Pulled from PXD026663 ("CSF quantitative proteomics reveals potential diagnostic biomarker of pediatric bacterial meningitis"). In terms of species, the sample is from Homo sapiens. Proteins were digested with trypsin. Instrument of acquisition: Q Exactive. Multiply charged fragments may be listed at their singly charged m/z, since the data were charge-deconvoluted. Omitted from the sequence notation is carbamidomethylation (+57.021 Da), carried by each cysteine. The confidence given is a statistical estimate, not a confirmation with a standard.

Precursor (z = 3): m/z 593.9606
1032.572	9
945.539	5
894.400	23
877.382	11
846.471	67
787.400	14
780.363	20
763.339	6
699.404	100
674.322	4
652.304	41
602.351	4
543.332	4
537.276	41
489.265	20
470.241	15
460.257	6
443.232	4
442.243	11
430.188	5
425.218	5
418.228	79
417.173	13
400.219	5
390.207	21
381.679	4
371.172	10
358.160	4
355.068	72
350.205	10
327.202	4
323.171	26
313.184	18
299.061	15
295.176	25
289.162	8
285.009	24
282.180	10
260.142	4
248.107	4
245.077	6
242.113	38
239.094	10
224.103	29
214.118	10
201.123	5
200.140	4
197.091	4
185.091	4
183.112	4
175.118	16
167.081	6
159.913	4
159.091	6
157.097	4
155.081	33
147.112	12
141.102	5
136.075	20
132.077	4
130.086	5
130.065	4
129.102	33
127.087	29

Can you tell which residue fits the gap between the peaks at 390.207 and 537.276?
It works out to 147.069, which fits phenylalanine (F) (residue mass 147.068).

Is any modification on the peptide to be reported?
The answer is no.

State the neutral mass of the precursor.
The m/z less the proton mass (1.00728), all multiplied by 3, is 1778.860 Da.

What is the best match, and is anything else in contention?
MKGLIDEVNQDFTNR
Conf.: secure

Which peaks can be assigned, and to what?
175.118: y1; 260.142: b2; 289.162: y2; 358.160: internal IDE; 381.679: y6-H2O^2; 390.207: y3; 537.276: y4; 543.332: b5; 652.304: y5; 763.339: y6-NH3; 780.363: y6; 787.400: b7; 877.382: y7-NH3; 894.400: y7

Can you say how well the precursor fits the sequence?
From the calculated m/z, 593.9613, an error of -1.2 ppm follows.

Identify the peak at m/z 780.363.
m/z 780.363 = y6; the last 6 residues (QDFTNR), charge 1+.